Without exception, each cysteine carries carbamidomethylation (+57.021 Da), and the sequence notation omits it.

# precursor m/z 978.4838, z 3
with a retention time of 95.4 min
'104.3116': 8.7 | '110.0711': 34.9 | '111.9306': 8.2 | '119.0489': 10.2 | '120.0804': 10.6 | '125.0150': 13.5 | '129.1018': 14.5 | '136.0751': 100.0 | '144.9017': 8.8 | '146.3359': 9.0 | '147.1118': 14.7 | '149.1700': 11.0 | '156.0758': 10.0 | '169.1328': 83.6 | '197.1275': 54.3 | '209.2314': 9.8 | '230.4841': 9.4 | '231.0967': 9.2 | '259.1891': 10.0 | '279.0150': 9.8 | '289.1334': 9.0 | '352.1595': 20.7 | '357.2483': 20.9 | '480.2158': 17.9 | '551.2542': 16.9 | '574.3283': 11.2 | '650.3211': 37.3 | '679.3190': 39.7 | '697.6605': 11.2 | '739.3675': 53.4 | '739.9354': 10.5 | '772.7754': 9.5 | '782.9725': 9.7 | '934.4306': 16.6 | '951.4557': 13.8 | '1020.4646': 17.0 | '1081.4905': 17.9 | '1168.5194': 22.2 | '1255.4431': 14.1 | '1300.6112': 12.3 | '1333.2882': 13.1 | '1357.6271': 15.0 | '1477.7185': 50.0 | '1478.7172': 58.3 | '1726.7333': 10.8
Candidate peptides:
#1 VDHQAVTEASYVGVPVISFCNTDSPLK (confidence 99%)
Modifications: only the fixed ones | Elemental formula: C129H201N33O43S | Theoretical neutral mass: 2932.4277 Da | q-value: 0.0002 | Precursor neutral mass: 2932.430 Da | Order not shown by the fragments: V1-H3, T7-A9, S10-V12, P15-I17, C20-S24, P25-L26
Fragment assignments:
110.0711: Imm-H
120.0804: Imm-F
129.1018: y1-H2O
136.0751: Imm-Y
147.1118: y1
169.1328: internal VP-CO
197.1275: internal VP
231.0967: internal TE
352.1595: b3
357.2483: y3
480.2158: b4
551.2542: b5
650.3211: b6
679.3190: b13(2+)
739.3675: y13(2+)
934.4306: y8
951.4557: b9
1020.4646: b10-H2O
1081.4905: y9
1168.5194: y10
1300.6112: b12
1357.6271: b13
1477.7185: y13
1478.7172: y13 isotope

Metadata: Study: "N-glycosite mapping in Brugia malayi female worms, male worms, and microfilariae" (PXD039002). Source species: Brugia malayi. The study maps N-linked glycosylation sites across the proteome of the filarial parasite Brugia malayi at three host stages: adult female worms, adult male worms and microfilariae. Tryptic peptides were deglycosylated with PNGase F in 18O water, either without enrichment (total) or after Fbs1-GYR enrichment of N-glycopeptides. Each stage sample was a pooled lysate analysed in technical triplicate. Recorded for this sample: material: whole worms; time: adult female; treatment: PNGase F deglycosylation in 18O water; extract: total tryptic peptides (no enrichment). Enzymatic digestion was performed using trypsin. Tandem mass spectra were obtained on Q Exactive by means of HCD fragmentation.